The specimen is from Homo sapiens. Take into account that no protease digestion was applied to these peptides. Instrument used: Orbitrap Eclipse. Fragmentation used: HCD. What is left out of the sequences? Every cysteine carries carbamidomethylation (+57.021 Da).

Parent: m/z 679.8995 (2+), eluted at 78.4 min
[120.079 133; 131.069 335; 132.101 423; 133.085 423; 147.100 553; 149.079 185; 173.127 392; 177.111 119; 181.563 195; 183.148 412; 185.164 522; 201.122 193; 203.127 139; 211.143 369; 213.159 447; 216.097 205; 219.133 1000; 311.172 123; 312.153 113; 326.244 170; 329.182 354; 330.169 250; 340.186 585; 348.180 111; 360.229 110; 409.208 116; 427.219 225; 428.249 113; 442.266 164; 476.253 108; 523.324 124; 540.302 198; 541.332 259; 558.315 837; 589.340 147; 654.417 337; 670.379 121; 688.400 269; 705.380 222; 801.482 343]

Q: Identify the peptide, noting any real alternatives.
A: VILSQLFPLESI (confidence 99%)

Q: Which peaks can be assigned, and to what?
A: y2 = 219.133, y5 = 558.315, internal PLE = 340.186, a2 = 185.164, b2 = 213.159, y1 = 132.101, internal PL-CO = 183.148, internal PL = 211.143, internal LSQ = 329.182, b7 = 801.482, b6 = 654.417, b5 = 541.332, y3-H2O = 330.169, internal PLES = 427.219, y6 = 705.380, internal SQ = 216.097, y5-H2O = 540.302, y2-H2O = 201.122, b3 = 326.244, internal ILSQ = 442.266, immonium F = 120.079, b5-H2O = 523.324, internal LSQ-H2O = 311.172, y3 = 348.180